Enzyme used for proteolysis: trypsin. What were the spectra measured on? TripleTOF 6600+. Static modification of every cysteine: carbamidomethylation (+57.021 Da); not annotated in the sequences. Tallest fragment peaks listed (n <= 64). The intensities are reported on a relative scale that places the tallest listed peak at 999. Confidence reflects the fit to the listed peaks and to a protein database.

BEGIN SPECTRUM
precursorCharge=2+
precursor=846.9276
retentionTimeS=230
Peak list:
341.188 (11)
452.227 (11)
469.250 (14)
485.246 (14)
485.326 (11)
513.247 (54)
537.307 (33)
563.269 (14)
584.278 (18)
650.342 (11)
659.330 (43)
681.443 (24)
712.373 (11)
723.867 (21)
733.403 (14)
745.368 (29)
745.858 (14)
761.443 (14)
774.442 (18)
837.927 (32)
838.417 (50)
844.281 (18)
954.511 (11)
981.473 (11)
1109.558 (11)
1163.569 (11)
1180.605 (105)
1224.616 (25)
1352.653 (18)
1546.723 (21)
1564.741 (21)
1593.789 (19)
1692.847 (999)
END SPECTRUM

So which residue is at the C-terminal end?
Lysine, i.e. K.

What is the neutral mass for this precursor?
1691.841 Da; that is (m/z − 1.00728) times 2.

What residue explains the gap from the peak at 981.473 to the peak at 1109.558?
The gap equals 128.085 and corresponds to lysine (K), which has a residue mass of 128.095.

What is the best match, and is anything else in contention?
  VFEHPENKKDQHGK | near certain

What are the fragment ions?
m/z 341.188: y3 +HGK
m/z 469.250: y4 +Q
m/z 584.278: y5 +D
m/z 712.373: y6 +K
m/z 954.511: y8 +NK
m/z 1180.605: y10 +PE
m/z 659.330: y11^2 +H
m/z 723.867: y12^2 +E
m/z 1593.789: y13 +F
m/z 513.247: b4
m/z 981.473: b8
m/z 1109.558: b9 +K
m/z 1224.616: b10 +D
m/z 1352.653: b11 +Q
m/z 745.368: b12^2 +H
m/z 1546.723: b13 +G
m/z 452.227: y4-NH3
m/z 1163.569: y10-NH3
m/z 650.342: y11-H2O^2
m/z 485.246: a4
m/z 837.927: precursor-H2O^2
m/z 838.417: precursor-NH3^2
m/z 1692.847: precursor

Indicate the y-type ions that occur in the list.
y3, y4, y5, y6, y8, y10, y11, y12 and y13.